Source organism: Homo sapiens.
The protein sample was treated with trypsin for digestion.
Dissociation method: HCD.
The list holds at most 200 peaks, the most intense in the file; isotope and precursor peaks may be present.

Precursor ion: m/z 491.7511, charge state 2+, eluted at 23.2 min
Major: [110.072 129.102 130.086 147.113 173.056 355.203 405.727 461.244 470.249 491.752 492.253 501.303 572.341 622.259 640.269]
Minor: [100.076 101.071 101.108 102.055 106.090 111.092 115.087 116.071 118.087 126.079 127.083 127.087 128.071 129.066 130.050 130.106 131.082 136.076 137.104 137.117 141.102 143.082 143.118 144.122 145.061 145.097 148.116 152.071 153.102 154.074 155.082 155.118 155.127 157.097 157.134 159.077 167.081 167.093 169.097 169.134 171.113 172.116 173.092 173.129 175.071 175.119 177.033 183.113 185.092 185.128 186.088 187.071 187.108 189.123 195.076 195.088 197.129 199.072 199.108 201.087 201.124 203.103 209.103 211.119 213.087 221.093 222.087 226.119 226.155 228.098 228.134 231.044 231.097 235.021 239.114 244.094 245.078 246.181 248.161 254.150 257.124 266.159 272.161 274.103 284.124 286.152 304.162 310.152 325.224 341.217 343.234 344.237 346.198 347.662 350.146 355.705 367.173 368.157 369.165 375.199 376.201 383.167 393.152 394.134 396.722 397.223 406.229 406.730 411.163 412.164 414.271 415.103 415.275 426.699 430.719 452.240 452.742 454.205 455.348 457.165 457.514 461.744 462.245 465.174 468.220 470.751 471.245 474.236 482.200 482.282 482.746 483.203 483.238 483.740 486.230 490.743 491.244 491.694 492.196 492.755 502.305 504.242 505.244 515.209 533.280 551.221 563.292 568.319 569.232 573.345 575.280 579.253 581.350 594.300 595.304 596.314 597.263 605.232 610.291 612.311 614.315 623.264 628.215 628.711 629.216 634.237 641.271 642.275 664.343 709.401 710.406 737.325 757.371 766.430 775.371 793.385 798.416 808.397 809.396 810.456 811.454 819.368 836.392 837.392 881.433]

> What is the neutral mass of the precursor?
By the relation M = (m/z − 1.00728) × 2, M is 981.488 Da.

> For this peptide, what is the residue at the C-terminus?
K = lysine.

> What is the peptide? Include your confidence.
(+43.01)-ETHASAPVK (confidence 99%)

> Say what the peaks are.
101.11 immonium K, 102.06 immonium E, 110.07 immonium H, 129.10 y(1)-H2O, 130.09 y(1)-NH3, 130.11 y(1)-H2O M+1, 131.08 internal AS-CO, 141.10 internal AP-CO, 145.06 a(1), 147.11 y(1), 148.12 y(1) M+1, 159.08 internal AS, 169.10 internal AP, 169.13 internal PV-CO, 173.06 b(1), 197.13 internal PV, 209.10 internal HA, 211.12 internal TH-CO, 239.11 internal TH, 246.18 y(2), 274.10 b(2), 310.15 internal THA, 325.22 y(3)-H2O, 343.23 y(3), 344.24 y(3) M+1, 346.20 y(7)-H2O^2+, 355.20 y(7)^2+, 355.71 y(7)^2+ M+1, 367.17 internal HASA, 369.17 b(7)^2+, 383.17 a(3), 393.15 b(3)-H2O, 396.72 y(8)-H2O^2+, 397.22 y(8)-H2O^2+ M+1, 405.73 y(8)^2+, 406.23 y(8)^2+ M+1, 406.73 y(8)^2+ M+2, 411.16 b(3), 412.16 b(3) M+1, 414.27 y(4), 415.28 y(4) M+1, 454.21 a(4), 482.20 b(4), 482.75 precursor-H2O^2+, 483.20 b(4) M+1, 483.24 precursor-NH3^2+, 483.74 precursor-NH3^2+ M+1, 491.75 precursor^2+, 492.25 precursor^2+ M+1, 492.76 precursor^2+ M+2, 501.30 y(5), 502.31 y(5) M+1, 551.22 b(5)-H2O, 569.23 b(5), 572.34 y(6), 573.35 y(6) M+1, 622.26 b(6)-H2O, 623.26 b(6)-H2O M+1, 640.27 b(6), 641.27 b(6) M+1, 642.28 b(6) M+2, 709.40 y(7), 710.41 y(7) M+1, 737.33 b(7), 808.40 a(8), 809.40 a(8) M+1, 836.39 b(8), 837.39 b(8) M+1

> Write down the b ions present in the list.
b1, b2, b3, b4, b5, b6, b7 and b8.

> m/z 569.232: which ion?
m/z 569.232 is assigned as b(5), that is, the first 5 residues (ETHAS), charge 1+.

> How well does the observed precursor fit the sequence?
The calculated m/z comes out at 491.7513, for an error of -0.3 ppm.

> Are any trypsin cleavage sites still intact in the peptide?
No site was missed.